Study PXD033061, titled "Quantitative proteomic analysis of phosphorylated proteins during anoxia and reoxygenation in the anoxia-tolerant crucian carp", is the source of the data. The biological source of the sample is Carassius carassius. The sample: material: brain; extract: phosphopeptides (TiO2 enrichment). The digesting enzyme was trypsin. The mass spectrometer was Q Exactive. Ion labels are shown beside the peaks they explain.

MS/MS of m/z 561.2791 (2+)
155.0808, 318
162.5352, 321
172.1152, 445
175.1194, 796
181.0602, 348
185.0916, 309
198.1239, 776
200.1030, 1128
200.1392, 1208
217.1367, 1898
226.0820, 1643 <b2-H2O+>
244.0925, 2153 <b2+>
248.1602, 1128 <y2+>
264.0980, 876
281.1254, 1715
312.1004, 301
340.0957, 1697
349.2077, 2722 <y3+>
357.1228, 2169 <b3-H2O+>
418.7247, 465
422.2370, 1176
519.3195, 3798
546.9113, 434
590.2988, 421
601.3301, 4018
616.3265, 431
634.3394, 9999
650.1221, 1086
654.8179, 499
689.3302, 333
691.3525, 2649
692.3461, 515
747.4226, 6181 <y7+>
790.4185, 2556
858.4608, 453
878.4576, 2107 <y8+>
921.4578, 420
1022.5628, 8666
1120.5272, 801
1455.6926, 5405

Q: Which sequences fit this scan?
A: ENMVEGITTK, near certain

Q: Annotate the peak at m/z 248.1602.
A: Ion y2+ is the peak at m/z 248.1602: the last 2 residues (TK), charge 1+.